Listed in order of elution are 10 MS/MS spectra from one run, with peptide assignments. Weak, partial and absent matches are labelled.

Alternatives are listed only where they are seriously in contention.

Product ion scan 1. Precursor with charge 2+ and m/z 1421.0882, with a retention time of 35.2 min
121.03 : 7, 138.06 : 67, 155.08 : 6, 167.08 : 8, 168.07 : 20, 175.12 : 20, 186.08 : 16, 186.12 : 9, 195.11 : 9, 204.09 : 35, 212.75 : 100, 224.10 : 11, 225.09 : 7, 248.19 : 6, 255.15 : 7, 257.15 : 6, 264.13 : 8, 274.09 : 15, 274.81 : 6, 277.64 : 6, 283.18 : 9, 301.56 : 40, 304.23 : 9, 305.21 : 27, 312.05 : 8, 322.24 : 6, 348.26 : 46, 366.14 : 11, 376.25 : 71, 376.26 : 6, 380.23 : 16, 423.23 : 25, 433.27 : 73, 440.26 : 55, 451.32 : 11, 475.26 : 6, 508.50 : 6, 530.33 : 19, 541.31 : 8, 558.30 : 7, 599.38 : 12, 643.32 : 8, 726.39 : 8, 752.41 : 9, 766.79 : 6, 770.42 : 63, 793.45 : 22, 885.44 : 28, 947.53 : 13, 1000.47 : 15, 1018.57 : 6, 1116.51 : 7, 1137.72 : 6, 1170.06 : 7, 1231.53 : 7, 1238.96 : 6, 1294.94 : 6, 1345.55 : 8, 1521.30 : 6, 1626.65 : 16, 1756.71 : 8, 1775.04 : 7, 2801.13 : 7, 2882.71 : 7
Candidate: (tmtpro)-AGPPPS(ph)PGAPS(ph)DDDDDDAGTTPPAR isolated at M+1 (very high)
From protein: Beta-1 adrenergic receptor (Adrb1, P34971)
Residues: 407-431
Fragment matches: 433.27 (b2); 376.25 (b1); 770.42 (y8); 440.26 (y4); 348.26 (a1); 885.44 (y9); 305.21 (cleaved tag); 423.23 (y4-NH3); 793.45 (b6-H3PO4); 175.12 (y1); 530.33 (b3); 1626.65 (y16-H3PO4); 1000.47 (y10); 947.53 (b8-H3PO4); 195.11 (int. PP); 752.41 (y8-H2O); 541.31 (y5); 1345.55 (y13); 155.08 (int. GP); 1018.57 (b9-H3PO4)

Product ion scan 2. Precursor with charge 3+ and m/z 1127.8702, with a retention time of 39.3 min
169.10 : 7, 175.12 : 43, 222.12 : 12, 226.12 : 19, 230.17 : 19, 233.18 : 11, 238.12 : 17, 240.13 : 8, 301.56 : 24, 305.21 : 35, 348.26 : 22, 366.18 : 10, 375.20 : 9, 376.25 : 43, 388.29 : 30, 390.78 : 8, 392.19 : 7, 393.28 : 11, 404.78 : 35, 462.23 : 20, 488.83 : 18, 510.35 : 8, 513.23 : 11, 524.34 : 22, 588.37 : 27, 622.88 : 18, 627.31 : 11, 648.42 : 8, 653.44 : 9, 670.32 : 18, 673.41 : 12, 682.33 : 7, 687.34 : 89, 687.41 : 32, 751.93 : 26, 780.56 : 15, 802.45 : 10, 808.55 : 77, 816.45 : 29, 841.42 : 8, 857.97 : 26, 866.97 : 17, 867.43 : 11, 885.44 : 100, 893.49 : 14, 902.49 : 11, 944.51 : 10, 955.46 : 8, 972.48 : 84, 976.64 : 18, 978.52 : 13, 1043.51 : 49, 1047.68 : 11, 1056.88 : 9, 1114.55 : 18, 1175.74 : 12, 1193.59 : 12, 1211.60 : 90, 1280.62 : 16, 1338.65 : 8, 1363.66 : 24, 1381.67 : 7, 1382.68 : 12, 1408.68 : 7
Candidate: (tmtpro)-AK(tmtpro)PAAQS(ph)EEETATS(ph)PAASPTPQSAER isolated at M+1 (very high)
From protein: Eukaryotic translation initiation factor 3 subunit B (Eif3b, Q8JZQ9)
Residues: 62-87
Fragment matches: 885.44 (y8); 1211.60 (y12); 687.34 (y6); 972.48 (y9); 808.55 (b2); 1043.51 (y10); 175.12 (y1); 376.25 (b1); 404.78 (b2(2+)); 305.21 (cleaved tag); 687.41 (b8-H3PO4(2+)); 816.45 (b10-H3PO4(2+)); 588.37 (b6(2+)); 751.93 (b9-H3PO4(2+)); 348.26 (a1); 524.34 (b5(2+)); 462.23 (y4); 226.12 (int. PQ); 622.88 (b7-H3PO4(2+)); 1114.55 (y11); 488.83 (b4(2+)); 670.32 (y6-NH3); 976.64 (b4); 866.97 (b11-H3PO4(2+)); 1280.62 (y13-H3PO4); 780.56 (a2); 1382.68 (y14-H3PO4 iso1); 1193.59 (y12-H2O); 1175.74 (b6); 867.43 (y8-H2O); 1047.68 (b5); 902.49 (b12-H3PO4(2+)); 513.23 (int. PQSAE); 375.20 (y3); 240.13 (int. PAA); 169.10 (int. PA); 1381.67 (y14-H3PO4)

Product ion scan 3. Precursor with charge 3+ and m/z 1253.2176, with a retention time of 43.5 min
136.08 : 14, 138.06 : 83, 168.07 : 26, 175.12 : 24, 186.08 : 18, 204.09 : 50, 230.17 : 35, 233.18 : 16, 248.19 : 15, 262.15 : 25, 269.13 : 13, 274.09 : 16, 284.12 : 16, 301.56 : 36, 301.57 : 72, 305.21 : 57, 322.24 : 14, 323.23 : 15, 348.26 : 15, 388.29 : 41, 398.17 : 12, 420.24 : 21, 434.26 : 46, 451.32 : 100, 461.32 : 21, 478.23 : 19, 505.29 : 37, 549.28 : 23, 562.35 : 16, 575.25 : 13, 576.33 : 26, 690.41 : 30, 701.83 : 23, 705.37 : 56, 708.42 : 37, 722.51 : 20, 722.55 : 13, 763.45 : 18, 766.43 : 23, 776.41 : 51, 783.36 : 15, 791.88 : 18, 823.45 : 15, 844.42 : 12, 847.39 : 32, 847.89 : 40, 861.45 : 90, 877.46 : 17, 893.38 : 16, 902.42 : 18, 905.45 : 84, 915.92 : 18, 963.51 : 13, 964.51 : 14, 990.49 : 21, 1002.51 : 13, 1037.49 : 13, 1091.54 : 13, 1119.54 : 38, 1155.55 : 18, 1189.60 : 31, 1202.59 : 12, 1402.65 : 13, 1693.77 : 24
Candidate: (tmtpro)-RGGGGGDEEPGEYQHIQTES(ph)PES(ph)ADEQK(tmtpro) isolated at M+2 (moderate); (tmtpro)-RGGGGGDEEPGEYQHIQT(ph)ESPES(ph)ADEQK(tmtpro) isolated at M+2 (very low)
The site of the modification is ambiguous.
From protein: A-kinase anchor protein 12 (Akap12, Q9WTQ5)
Residues: 521-548
Fragment matches, assuming the first: 451.32 (y1); 861.45 (b7); 305.21 (cleaved tag); 847.89 (b14(2+) iso1); 1119.54 (b9); 708.42 (y3); 847.39 (b14(2+)); 1189.60 (y8-H3PO4); 690.41 (y3-H2O); 1693.77 (b14); 701.83 (b12(2+)); 990.49 (b8); 461.32 (b1); 915.92 (b15(2+)); 877.46 (y5-NH3); 562.35 (y2-NH3); 284.12 (int. EPG); 823.45 (y4); 783.36 (b13(2+)); 964.51 (y6-H3PO4 iso1); 136.08 (immonium Y); 963.51 (y6-H3PO4); 575.25 (int. PGEYQ); 1402.65 (b12); 1091.54 (a9); 844.42 (b7-NH3)

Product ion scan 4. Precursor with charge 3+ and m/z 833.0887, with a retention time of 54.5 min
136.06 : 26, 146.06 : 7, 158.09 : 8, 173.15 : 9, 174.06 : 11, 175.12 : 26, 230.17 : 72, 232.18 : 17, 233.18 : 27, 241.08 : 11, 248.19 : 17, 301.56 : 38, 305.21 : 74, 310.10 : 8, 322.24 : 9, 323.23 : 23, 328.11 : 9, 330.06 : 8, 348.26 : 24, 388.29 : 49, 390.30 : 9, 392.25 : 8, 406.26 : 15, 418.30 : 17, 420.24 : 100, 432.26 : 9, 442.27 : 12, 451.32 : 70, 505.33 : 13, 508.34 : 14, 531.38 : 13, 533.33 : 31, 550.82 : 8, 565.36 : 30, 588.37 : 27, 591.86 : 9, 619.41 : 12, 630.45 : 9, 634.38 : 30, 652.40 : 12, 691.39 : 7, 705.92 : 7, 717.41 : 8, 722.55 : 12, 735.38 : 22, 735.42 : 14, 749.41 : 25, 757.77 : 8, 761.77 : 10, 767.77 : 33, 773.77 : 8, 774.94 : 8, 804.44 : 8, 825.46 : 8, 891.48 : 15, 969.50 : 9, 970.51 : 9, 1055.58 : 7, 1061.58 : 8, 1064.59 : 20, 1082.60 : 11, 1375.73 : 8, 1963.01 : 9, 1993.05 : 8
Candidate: (tmtpro)-DLTTS(ph)S(ph)VEK(tmtpro)DSGGK(tmtpro) isolated at M+1 (low); (tmtpro)-DLTTSS(ph)VEK(tmtpro)DS(ph)GGK(tmtpro) isolated at M+1 (very low); (tmtpro)-DLTTS(ph)SVEK(tmtpro)DS(ph)GGK(tmtpro) isolated at M+1 (very low)
The site of the modification is ambiguous.
From protein: Microtubule-associated protein 1B (Map1b, P14873)
Residues: 1846-1859
Fragment matches, assuming the first: 420.24 (b1); 305.21 (cleaved tag); 451.32 (y1); 533.33 (b2); 634.38 (b3); 565.36 (y3); 749.41 (y5-H2O); 735.42 (b4); 508.34 (y2); 505.33 (a2); 652.40 (y4); 392.25 (a1); 717.41 (b4-H2O); 804.44 (b5-H3PO4)

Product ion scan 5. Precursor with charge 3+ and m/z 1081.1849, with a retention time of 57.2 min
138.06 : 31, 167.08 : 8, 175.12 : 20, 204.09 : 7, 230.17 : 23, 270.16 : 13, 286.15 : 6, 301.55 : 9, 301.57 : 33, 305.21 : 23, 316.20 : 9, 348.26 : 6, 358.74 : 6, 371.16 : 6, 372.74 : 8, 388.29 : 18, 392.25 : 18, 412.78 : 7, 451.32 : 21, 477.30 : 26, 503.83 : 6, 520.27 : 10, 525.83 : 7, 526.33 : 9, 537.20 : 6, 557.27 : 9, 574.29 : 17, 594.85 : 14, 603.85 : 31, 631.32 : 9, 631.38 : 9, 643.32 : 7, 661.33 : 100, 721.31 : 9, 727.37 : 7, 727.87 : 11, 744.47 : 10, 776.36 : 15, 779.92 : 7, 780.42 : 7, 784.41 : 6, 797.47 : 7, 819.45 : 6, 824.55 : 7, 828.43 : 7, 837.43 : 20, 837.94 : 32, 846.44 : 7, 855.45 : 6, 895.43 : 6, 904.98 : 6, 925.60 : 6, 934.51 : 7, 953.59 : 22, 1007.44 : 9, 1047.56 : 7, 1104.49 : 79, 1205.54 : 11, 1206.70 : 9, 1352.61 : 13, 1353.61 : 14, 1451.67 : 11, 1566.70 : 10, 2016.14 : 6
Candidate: (tmtpro)-SK(tmtpro)EPSS(ph)PGTDDVFTPGSSDSPSSQR isolated at M+1 (moderate); (tmtpro)-SK(tmtpro)EPS(ph)SPGTDDVFTPGSSDSPSSQR isolated at M+1 (very low)
The site of the modification is ambiguous.
From protein: Sodium/hydrogen exchanger 1 (Slc9a1, Q61165)
Residues: 771-795
Fragment matches, assuming the first: 661.33 (y6); 1104.49 (y11); 603.85 (b6-H3PO4(2+)); 477.30 (b3(2+)); 305.21 (cleaved tag); 953.59 (b3); 175.12 (y1); 392.25 (b1); 574.29 (y5); 776.36 (y7); 1353.61 (y13 iso1); 1352.61 (y13); 1451.67 (y14); 1205.54 (y12); 1566.70 (y15); 526.33 (b4(2+) iso1); 1007.44 (y10); 1206.70 (b6-H3PO4); 557.27 (y5-NH3); 643.32 (y6-H2O); 412.78 (b2(2+)); 525.83 (b4(2+)); 846.44 (b11-H3PO4(2+)); 824.55 (b2); 895.43 (b11(2+)); 371.16 (int. PGTD); 286.15 (y2-NH3); 925.60 (a3)

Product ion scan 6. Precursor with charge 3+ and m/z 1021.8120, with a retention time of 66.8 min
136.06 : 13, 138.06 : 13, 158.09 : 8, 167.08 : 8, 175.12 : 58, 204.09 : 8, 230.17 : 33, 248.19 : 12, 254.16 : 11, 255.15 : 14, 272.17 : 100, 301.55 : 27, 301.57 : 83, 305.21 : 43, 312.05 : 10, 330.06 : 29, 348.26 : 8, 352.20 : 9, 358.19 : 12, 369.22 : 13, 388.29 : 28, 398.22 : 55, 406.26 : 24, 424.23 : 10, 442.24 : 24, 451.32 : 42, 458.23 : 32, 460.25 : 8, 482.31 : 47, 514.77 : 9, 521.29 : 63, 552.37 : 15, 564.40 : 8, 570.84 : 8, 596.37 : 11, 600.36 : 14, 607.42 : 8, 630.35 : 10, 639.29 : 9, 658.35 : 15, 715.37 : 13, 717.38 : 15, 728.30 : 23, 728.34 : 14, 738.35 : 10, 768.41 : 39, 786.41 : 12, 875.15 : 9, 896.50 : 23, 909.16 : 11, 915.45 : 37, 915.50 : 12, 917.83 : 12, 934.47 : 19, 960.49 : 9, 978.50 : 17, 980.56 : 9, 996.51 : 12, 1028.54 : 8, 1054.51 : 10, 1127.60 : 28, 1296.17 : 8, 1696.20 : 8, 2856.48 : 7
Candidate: (tmtpro)-TDHGAEIVY(ph)K(tmtpro)S(ph)PVVSGDTS(ph)PR (low); (tmtpro)-TDHGAEIVYK(tmtpro)S(ph)PVVS(ph)GDTS(ph)PR (very low); (tmtpro)-TDHGAEIVY(ph)K(tmtpro)S(ph)PVVS(ph)GDTSPR (very low)
The site of the modification is ambiguous.
From protein: Microtubule-associated protein tau (Mapt, P10637)
Residues: 678-698
Fragment matches, assuming the first: 272.17 (y2); 521.29 (b2); 175.12 (y1); 305.21 (cleaved tag); 915.45 (b6); 458.23 (b6(2+)); 1127.60 (b8); 406.26 (b1); 442.24 (y4-H3PO4); 658.35 (b3); 255.15 (y2-NH3); 715.37 (b4); 996.51 (y10-H3PO4); 358.19 (b4(2+)); 786.41 (b5); 254.16 (y2-H2O); 630.35 (a3); 514.77 (b7(2+)); 1028.54 (b7); 158.09 (y1-NH3)

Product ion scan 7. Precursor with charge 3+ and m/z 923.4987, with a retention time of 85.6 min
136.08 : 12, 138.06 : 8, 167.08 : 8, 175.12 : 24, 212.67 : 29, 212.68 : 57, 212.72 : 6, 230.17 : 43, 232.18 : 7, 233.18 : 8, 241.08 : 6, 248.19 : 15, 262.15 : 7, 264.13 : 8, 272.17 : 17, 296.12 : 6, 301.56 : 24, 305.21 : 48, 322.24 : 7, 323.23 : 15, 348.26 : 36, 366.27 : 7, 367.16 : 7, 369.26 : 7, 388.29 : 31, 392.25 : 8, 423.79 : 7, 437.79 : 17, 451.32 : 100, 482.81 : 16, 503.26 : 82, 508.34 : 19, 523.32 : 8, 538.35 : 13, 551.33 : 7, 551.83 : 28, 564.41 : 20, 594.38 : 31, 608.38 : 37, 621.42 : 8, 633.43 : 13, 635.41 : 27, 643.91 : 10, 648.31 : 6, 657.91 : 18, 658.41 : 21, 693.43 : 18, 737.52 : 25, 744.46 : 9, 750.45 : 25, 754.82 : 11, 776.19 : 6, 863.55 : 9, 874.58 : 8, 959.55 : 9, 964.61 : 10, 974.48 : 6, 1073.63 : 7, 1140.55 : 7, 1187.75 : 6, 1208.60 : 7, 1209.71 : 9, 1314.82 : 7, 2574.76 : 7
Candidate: (tmtpro)-K(tmtpro)HGGGGIVANLS(ph)EQS(ph)LK(tmtpro) isolated at M+1 (very high)
From protein: Protein phosphatase 1 regulatory subunit 7 (Ppp1r7, Q3UM45)
Residues: 34-50
Fragment matches: 451.32 (y1); 305.21 (cleaved tag); 608.38 (b7(2+)); 551.83 (b6(2+)); 750.45 (b10(2+)); 737.52 (b1); 658.41 (b8(2+) iso1); 564.41 (y2); 693.43 (b9(2+)); 657.91 (b8(2+)); 437.79 (b2(2+)); 633.43 (y3-H3PO4); 874.58 (b2); 523.32 (b5(2+)); 1314.82 (b8); 369.26 (b1(2+))

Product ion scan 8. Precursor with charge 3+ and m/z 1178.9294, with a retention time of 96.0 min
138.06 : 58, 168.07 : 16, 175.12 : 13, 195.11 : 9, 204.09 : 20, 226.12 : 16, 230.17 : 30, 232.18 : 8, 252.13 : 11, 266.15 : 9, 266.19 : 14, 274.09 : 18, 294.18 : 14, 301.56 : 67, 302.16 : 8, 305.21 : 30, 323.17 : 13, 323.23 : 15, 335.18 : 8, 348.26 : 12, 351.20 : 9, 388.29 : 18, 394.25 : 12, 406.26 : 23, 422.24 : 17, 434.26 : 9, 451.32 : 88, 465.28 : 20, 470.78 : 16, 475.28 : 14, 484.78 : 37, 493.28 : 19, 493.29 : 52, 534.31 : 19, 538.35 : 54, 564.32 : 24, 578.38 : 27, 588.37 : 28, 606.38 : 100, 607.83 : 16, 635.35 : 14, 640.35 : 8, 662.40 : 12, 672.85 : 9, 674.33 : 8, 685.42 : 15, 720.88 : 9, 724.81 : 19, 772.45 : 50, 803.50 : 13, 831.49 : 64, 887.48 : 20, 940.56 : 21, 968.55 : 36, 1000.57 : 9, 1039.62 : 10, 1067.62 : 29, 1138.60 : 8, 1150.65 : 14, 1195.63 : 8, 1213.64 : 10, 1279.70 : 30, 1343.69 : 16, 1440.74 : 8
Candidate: (tmtpro)-TSLPQHVM(ox)EPPVGAAAAGTSGSS(ph)LDSFSK(tmtpro) isolated at M+1 (low); (tmtpro)-TSLPQHVM(ox)EPPVGAAAAGTSGS(ph)SLDSFSK(tmtpro) isolated at M+1 (very low); (tmtpro)-TSLPQHVM(ox)EPPVGAAAAGTS(ph)GSSLDSFSK(tmtpro) isolated at M+1 (very low); (tmtpro)-TSLPQHVM(ox)EPPVGAAAAGT(ph)SGSSLDSFSK(tmtpro) isolated at M+1 (very low)
The site of the modification is ambiguous.
From protein: Proline-rich transmembrane protein 3 (Prrt3, Q6PE13)
Residues: 873-901
Fragment matches, assuming the first: 606.38 (b3); 451.32 (y1); 831.49 (b5); 538.35 (y2); 493.29 (b2); 772.45 (y4); 484.78 (b6(2+)); 968.55 (b6); 1279.70 (b9-CH4SO); 305.21 (cleaved tag); 1067.62 (b7); 588.37 (b3-H2O); 578.38 (a3); 406.26 (b1); 940.56 (a6); 887.48 (y5); 493.28 (int. PPVGAA); 534.31 (b7(2+)); 422.24 (int. PPVGA); 226.12 (int. PQ); 607.83 (b8(2+)); 1343.69 (b9); 685.42 (y3); 294.18 (int. PPV); 475.28 (b2-H2O); 1150.65 (b8-CH4SO); 803.50 (a5); 1039.62 (a7); 1213.64 (y9-H3PO4); 351.20 (int. PPVG); 720.88 (b10(2+)); 1000.57 (y6); 195.11 (int. PP)

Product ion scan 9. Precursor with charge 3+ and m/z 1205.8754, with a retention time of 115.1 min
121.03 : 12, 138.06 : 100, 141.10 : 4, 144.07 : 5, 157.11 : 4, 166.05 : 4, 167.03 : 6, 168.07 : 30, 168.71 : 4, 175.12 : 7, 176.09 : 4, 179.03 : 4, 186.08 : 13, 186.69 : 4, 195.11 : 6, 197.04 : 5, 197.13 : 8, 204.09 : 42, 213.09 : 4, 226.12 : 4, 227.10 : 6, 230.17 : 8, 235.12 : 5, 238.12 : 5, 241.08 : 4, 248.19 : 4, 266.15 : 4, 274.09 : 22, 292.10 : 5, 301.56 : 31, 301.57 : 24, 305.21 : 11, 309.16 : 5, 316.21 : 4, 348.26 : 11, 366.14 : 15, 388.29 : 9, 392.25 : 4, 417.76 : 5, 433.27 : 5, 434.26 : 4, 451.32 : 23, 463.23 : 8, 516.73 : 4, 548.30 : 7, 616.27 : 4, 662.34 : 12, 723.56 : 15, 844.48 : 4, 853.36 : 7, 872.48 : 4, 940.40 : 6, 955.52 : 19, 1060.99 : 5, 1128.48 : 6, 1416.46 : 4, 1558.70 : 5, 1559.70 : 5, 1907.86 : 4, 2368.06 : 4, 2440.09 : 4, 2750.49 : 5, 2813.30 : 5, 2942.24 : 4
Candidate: (tmtpro)-QN(deam)GGPLT(ph)PGT(ph)SPTQLAAPVSFSTSTSSDSSGGR isolated at M+1 (high); (tmtpro)-Q(deam)NGGPLT(ph)PGT(ph)SPTQLAAPVSFSTSTSSDSSGGR isolated at M+1 (very low)
From protein: Protein bassoon (Bsn, O88737)
Residues: 1314-1346
Fragment matches, assuming the first: 955.52 (b7-H3PO4); 662.34 (b4); 305.21 (cleaved tag); 463.23 (y5); 853.36 (y9); 175.12 (y1); 548.30 (b2); 1128.48 (y12); 940.40 (y10); 1559.70 (y16 iso1); 433.27 (b1); 1558.70 (y16); 872.48 (b6); 157.11 (y1-H2O); 844.48 (a6)

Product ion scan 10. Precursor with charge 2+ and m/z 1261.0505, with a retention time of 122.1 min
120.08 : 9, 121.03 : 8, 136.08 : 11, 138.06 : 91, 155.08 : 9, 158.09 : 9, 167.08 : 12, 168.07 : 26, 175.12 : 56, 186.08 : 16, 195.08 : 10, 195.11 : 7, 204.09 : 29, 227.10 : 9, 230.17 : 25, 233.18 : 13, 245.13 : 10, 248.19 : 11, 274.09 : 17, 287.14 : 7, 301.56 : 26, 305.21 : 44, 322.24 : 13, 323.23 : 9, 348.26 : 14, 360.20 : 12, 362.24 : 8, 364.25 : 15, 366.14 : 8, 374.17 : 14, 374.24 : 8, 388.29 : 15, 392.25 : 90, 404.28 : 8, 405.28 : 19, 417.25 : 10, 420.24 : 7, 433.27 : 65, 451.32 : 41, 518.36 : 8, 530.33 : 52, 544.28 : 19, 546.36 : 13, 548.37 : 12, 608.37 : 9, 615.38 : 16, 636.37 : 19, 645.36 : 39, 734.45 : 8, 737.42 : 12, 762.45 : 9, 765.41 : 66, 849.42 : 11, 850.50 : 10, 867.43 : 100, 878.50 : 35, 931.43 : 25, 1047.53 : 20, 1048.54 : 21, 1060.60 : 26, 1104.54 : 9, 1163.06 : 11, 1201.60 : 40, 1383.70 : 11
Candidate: (tmtpro)-QLS(ph)FSEDS(ph)DLSSDDILER isolated at M+1 (low); (tmtpro)-QLS(ph)FS(ph)EDSDLSSDDILER isolated at M+1 (very low); (tmtpro)-QLSFS(ph)EDS(ph)DLSSDDILER isolated at M+1 (very low)
The site of the modification is ambiguous.
From protein: [F-actin]-monooxygenase MICAL3 (Mical3, Q8CJ19)
Residues: 1781-1798
Fragment matches, assuming the first: 433.27 (b1); 175.12 (y1); 530.33 (y4); 305.21 (cleaved tag); 645.36 (y5); 1048.54 (y9 iso1); 1047.53 (y9); 405.28 (a1); 615.38 (b3-H3PO4); 546.36 (b2); 417.25 (y3); 762.45 (b4-H3PO4); 120.08 (immonium F); 158.09 (y1-NH3); 518.36 (a2); 287.14 (y2-NH3)

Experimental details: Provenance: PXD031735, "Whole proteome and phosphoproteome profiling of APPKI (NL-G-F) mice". The sample derives from Mus musculus. Brain proteome and phosphoproteome of APP knock-in (NL-G-F) mice were profiled with TMT labelling and compared with wild type controls to understand molecular changes in amyloid pathology. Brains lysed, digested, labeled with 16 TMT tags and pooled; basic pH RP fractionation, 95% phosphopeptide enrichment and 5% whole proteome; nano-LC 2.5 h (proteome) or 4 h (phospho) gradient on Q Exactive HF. Sample conditions: material: brain. The peptides come from proteins digested with trypsin. Instrument and fragmentation method: Q Exactive HF, HCD.